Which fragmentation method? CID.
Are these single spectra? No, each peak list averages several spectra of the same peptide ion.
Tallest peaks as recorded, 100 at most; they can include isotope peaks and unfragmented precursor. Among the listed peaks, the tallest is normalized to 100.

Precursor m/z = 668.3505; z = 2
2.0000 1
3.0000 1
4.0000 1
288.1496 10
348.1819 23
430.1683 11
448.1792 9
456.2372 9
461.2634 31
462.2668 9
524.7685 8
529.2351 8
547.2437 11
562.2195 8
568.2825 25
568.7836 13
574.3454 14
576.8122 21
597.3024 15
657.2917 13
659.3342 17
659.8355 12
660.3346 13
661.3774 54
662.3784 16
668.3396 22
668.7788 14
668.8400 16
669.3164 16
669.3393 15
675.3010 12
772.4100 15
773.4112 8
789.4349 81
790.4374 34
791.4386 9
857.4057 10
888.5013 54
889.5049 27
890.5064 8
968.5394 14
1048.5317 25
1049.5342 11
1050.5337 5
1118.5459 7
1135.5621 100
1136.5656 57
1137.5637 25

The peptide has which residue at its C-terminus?
Lysine [K].

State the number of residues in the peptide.
Number of residues: 12.

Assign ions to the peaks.
348.18: y3 +SNK
461.26: y4 +L
574.35: y5 +I
661.38: y6 +S
789.43: y7 +Q
888.50: y8 +V
1048.53: y9 +C(+57.02)
524.77: y9++
1135.56: y10 +S
568.28: y10++
288.15: b3 +TVS
448.18: b4 +C(+57.02)
547.24: b5 +V
675.30: b6 +Q
772.41: y7-NH3
430.17: b4-H2O
529.24: b5-H2O
657.29: b6-H2O
857.41: b8-H2O
659.33: precursor-H2O++
668.34: precursor++
462.27: y4 isotope
568.78: y10++ isotope
659.84: precursor-H2O++ isotope
660.33: precursor-H2O++ 2nd isotope
662.38: y6 isotope
668.84: precursor++ isotope
669.34: precursor++ 2nd isotope
773.41: y7-NH3 isotope
790.44: y7 isotope
791.44: y7 2nd isotope
889.50: y8 isotope
890.51: y8 2nd isotope
1049.53: y9 isotope
1050.53: y9 2nd isotope
1136.57: y10 isotope
1137.56: y10 2nd isotope

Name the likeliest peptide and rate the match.
TVSC(+57.02)VQSILSNK 0.99

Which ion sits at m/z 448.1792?
The peak at m/z 448.1792 is b4: the first 4 residues (TVSC), charge 1+.

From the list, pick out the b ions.
b3, b4, b5 and b6.